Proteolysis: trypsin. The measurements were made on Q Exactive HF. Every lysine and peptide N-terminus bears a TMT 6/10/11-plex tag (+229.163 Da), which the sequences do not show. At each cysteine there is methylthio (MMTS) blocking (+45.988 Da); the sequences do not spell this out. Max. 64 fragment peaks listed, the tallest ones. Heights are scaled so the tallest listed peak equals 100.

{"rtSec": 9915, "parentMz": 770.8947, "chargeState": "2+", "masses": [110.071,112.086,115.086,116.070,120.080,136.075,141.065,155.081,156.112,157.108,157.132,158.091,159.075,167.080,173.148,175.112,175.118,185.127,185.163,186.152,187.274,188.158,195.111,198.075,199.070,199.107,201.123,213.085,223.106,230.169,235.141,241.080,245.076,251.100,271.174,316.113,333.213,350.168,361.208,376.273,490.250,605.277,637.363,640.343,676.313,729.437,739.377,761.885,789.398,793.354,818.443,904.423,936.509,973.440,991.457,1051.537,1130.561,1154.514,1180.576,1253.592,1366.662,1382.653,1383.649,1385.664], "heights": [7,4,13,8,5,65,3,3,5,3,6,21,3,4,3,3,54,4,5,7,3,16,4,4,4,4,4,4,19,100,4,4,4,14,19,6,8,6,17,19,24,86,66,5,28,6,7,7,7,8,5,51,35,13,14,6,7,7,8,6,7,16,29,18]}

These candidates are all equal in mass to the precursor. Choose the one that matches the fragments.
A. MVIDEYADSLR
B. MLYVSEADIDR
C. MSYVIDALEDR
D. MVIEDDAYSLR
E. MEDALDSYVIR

It is E, MEDALDSYVIR. Matches (b and y ions) = 6 for A, 6 for B, 4 for C, 5 for D and 15 for E.

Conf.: 99%
Labelled peaks: 112.086 (immonium R-NH3), 136.075 (immonium Y), 157.108 (y1-H2O), 157.132 (internal AL-CO), 158.091 (y1-NH3), 175.118 (y1), 185.127 (internal AL), 223.106 (internal SY-CO), 230.169 (cleaved tag), 245.076 (internal ED), 251.100 (internal SY), 271.174 (y2-NH3), 316.113 (internal EDA), 333.213 (a1), 350.168 (internal SYV), 361.208 (b1), 490.250 (b2), 605.277 (b3), 637.363 (y5), 676.313 (b4), 761.885 (parent-H2O(2+)), 789.398 (b5), 904.423 (b6), 936.509 (y8), 973.440 (b7-H2O), 991.457 (b7), 1051.537 (y9), 1154.514 (b8), 1180.576 (y10), 1253.592 (b9), 1366.662 (b10)